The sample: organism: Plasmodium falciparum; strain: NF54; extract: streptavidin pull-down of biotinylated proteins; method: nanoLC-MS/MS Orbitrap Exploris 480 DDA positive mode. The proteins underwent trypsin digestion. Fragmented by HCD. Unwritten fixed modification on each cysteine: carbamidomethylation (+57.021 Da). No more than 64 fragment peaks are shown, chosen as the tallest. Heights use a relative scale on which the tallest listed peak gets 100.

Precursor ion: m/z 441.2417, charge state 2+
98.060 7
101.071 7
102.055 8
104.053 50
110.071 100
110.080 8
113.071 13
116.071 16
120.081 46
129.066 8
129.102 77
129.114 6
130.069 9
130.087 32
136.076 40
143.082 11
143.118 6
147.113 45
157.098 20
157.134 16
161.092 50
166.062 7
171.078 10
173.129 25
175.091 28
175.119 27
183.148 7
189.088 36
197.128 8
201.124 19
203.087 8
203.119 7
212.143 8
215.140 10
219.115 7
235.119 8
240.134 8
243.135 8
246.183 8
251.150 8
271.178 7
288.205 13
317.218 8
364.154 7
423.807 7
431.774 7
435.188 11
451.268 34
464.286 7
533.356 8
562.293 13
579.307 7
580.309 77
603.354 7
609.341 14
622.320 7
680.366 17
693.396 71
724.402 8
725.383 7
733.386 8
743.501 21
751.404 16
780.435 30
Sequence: TSLEYIR
Certainty: 0.99
Modified residues: none
Monoisotopic mass: 880.4654 Da
Error: +3.9 ppm
Explained intensity: 33%
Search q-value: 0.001
Neutral mass: 880.469 Da
Fragment assignments:
102.055: E immonium
129.114: R immonium
136.076: Y immonium
161.092: a2+
171.078: b2-H2O+
175.119: y1+
189.088: b2+
271.178: y2-NH3+
288.205: y2+
451.268: y3+
580.309: y4+
693.396: y5+
780.435: y6+